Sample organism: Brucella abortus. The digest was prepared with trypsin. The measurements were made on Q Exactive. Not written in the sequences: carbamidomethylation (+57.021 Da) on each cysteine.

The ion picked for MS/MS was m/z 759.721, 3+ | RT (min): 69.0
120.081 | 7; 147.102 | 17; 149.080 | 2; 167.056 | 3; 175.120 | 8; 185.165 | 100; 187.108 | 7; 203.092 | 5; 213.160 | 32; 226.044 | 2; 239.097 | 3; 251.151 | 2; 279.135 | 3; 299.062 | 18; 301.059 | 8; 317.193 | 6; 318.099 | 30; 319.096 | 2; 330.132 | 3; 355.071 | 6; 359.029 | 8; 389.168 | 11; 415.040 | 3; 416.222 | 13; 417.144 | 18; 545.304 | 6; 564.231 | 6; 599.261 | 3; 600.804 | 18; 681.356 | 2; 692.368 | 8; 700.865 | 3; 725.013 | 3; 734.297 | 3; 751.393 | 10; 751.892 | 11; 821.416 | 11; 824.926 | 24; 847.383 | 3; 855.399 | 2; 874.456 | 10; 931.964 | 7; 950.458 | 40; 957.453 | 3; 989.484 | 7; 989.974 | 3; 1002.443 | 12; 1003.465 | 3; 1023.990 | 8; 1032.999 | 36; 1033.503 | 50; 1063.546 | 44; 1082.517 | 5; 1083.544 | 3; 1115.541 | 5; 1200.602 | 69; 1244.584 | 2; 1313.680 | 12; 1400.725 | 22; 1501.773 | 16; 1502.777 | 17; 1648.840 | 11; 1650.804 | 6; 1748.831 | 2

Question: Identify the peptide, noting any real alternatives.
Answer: IVSDDVFTSIHIEEFEVAAR
ID confidence: almost certain
Runners-up: none

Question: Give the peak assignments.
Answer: 185.165 [a2], 1200.602 [y10], 1033.503 [y18^2 iso1], 1063.546 [y9], 950.458 [y8], 1032.999 [y18^2], 213.160 [b2], 824.926 [y14^2], 1400.725 [y12], 600.804 [y10^2], 1502.777 [y13 iso1], 1501.773 [y13], 1313.680 [y11], 1648.840 [y14], 821.416 [y7], 751.892 [y13^2 iso1], 751.393 [y13^2], 874.456 [y15^2], 692.368 [y6], 175.120 [y1], 1023.990 [y18-18^2], 989.484 [y17^2], 120.081 [immonium F], 931.964 [y16^2], 187.108 [int(VS)], 317.193 [y3], 545.304 [y5], 700.865 [y12^2], 330.132 [int(DDV)], 251.151 [int(IH)]

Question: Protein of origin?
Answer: DNA-directed RNA polymerase subunit beta (rpoB, Q57CP8), residues 831 to 850.

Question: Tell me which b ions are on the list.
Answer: b2.

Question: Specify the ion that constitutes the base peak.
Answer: That peak, m/z 185.165, is a2: the first 2 residues (IV), charge 1+, minus CO.